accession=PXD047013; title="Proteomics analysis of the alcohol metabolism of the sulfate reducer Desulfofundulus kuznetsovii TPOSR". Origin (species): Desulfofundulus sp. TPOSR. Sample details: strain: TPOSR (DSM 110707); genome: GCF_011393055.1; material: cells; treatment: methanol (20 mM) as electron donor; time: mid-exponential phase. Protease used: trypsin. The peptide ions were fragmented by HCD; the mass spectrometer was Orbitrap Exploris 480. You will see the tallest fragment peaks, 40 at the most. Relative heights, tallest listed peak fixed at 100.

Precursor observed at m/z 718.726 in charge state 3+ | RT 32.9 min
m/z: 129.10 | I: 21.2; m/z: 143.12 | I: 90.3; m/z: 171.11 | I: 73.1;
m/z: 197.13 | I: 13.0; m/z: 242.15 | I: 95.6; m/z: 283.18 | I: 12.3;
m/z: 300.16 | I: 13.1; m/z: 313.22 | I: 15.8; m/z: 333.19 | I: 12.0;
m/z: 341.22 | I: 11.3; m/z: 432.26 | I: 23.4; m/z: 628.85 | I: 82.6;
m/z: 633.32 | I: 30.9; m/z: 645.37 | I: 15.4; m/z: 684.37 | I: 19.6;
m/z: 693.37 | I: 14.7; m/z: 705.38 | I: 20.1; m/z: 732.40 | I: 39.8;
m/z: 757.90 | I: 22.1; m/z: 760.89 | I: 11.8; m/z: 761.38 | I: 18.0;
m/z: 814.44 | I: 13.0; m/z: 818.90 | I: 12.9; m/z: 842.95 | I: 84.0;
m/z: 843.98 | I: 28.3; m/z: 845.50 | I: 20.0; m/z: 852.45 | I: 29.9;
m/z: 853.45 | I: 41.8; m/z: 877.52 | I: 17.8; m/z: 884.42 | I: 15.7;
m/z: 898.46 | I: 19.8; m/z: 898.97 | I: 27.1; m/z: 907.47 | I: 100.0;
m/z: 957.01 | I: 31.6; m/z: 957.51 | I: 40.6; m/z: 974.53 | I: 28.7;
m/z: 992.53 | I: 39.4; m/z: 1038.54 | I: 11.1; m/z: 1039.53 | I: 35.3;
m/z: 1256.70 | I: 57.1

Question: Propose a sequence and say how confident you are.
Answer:
#1 GLAVEGLEEPGKEISNVVTGR (prob. 99%)

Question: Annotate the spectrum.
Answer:
mz,ion
907.47,y17++
242.15,b3
143.12,a2
842.95,y16++
628.85,y12++
171.11,b2
1256.70,y12
957.51,y9-NH3
732.40,y7
992.53,y19++
957.01,y18++
974.53,y9
898.97,y17-NH3++
432.26,y4
757.90,y14++
845.50,y8
898.46,b9
684.37,y13-H2O++
313.22,a4
645.37,y6
693.37,y13++
300.16,int(AVE)
814.44,y15++
283.18,int(PGK)
333.19,y3
341.22,b4